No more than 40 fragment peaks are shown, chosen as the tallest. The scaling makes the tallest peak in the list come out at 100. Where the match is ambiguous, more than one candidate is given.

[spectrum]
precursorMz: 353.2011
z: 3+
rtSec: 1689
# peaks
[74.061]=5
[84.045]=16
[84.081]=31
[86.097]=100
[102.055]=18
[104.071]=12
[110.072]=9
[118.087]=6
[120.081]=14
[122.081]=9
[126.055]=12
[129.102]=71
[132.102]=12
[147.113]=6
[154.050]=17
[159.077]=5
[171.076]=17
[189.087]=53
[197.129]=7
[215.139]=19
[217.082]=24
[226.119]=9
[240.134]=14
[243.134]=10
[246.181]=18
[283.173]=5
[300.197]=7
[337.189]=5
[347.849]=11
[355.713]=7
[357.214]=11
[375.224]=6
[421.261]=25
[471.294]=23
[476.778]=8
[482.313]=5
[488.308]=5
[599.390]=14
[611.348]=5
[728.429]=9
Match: SELEKPQKV, 99%
Chemical formula: C46H80N12O16 | Monoisotopic mass: 1056.5815 Da | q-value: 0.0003 | Source protein: Histone-lysine N-methyltransferase 2A (KMT2A, Q03164) | Location: 322-330 | Organism: Homo sapiens | Precursor neutral mass: 1056.581 Da | Residues whose order the peaks leave open: S1-E2, P6-Q7
Marked peaks: 84.045 is Imm-E-H2O, 84.081 is Imm-K-NH3, 86.097 is Imm-L/I, 102.055 is Imm-E, 118.087 is y(1), 189.087 is a(2), 215.139 is EL-CO internal, 217.082 is b(2), 226.119 is PQ internal, 243.134 is EL internal, 246.181 is y(2), 300.197 is y(5)^2, 355.713 is y(6)-H2O^2, 357.214 is y(3)-NH3, 421.261 is y(7)^2, 471.294 is y(4), 476.778 is y(8)-H2O^2, 599.390 is y(5), 728.429 is y(6)

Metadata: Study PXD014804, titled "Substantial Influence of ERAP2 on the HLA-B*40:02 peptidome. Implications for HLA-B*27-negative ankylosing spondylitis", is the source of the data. The sample was prepared from Homo sapiens. Proteolytic digestion was not part of the sample preparation. The instrument was Q Exactive, and the fragmentation method was HCD.